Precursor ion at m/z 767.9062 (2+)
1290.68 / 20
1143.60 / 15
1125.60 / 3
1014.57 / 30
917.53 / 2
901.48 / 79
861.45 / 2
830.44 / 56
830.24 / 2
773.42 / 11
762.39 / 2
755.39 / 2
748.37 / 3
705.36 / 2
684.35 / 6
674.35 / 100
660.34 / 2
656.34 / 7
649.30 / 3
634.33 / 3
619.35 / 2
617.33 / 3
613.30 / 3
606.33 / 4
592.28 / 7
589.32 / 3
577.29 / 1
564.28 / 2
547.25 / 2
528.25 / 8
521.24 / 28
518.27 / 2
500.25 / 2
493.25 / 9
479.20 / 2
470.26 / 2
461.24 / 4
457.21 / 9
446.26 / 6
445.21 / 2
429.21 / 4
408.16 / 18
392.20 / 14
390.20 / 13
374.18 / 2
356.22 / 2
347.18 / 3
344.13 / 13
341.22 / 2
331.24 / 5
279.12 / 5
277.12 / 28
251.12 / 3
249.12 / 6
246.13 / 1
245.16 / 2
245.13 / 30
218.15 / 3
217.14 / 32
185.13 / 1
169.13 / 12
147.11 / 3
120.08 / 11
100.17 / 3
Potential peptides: {"IMFEIAGVPMDIAK": "confident"}
Modifications: none
Formula: C70H115N15O19S2
Bond coverage: 11 of 13
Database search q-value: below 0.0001
Protein: Large ribosomal subunit protein uL16 (rplP, F0REZ9)
Species: Cellulophaga lytica
Neutral mass: 1533.798 Da
Labelled peaks: imm F (120.08), y1 (147.11), int. IA (185.13), a2 (217.14), y2 (218.15), b2 (245.13), int. FE-CO (249.12), int. MF-CO (251.12), int. FE (277.12), int. MF (279.12), y3 (331.24), int. IAGV (341.22), int. PMD (344.13), int. FEI (390.20), b3 (392.20), int. MFE (408.16), y4 (446.26), int. PMDI (457.21), int. FEIA (461.24), a4 (493.25), b4 (521.24), int. PMDIA (528.25), a5 (606.33), b5 (634.33), y6-H2O (656.34), y6 (674.35), b6 (705.36), b7 (762.39), y7 (773.42), y8 (830.44), b8 (861.45), y9 (901.48), y10 (1014.57), y11-H2O (1125.60), y11 (1143.60), y12 (1290.68)

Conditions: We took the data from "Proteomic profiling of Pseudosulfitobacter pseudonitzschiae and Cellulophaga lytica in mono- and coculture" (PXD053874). The study's record names Cellulophaga lytica and Pseudosulfitobacter pseudonitzschiae. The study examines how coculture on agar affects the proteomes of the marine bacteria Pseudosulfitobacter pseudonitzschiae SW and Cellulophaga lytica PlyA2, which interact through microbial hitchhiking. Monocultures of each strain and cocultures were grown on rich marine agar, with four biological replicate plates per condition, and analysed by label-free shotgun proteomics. Conditions of this sample: material: cells from agar colonies; medium: RMAR agar (1.2% agar). The sample was digested using trypsin. The mass spectrometer used was Orbitrap Exploris 480, with HCD as the fragmentation method.